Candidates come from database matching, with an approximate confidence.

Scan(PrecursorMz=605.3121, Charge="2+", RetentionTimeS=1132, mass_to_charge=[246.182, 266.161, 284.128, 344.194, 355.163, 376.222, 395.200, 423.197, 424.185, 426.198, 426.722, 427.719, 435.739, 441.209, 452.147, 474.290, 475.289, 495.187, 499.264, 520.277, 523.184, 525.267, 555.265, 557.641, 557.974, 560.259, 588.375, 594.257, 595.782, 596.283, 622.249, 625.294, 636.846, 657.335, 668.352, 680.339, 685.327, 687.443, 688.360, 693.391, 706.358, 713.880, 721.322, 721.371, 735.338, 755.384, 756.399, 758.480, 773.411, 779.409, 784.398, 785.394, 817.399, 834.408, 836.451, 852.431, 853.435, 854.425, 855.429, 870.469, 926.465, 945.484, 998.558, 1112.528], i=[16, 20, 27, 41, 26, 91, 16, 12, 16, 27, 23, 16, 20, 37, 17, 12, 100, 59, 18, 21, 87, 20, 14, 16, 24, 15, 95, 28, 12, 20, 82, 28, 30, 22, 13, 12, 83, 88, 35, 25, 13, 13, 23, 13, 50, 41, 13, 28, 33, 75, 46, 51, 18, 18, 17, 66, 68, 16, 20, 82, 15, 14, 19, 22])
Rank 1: GKDC[Trioxidation]AVIVTQK
Certainty: probable
Modifications: trioxidation on C4 | Molecular formula: C49H88N14O19S | Calculated mass: 1208.6071 Da | Error: +2.1 ppm | Bond coverage: 5 of 10 | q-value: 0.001 | Protein match: Proteasome subunit alpha type-6 (PSMA6, P60900) | Residues: 44-54 | Neutral mass: 1208.610 Da
Peaks accounted for: 376.222 [y3], 475.289 [y4], 588.375 [y5], 687.443 [y6], 758.480 [y7], 452.147 [b4], 523.184 [b5], 622.249 [b6], 735.338 [b7], 834.408 [b8], 284.128 [b3-NH3], 495.187 [a5], 594.257 [a6]

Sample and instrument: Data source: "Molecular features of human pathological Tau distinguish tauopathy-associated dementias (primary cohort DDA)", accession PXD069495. Material from Homo sapiens was analysed. Experimental condition: material: cerebral cortex; clinical group: chronic traumatic encephalopathy; extract: sarkosyl-insoluble fraction. Proteins were proteolysed with trypsin. Data were collected on timsTOF Pro.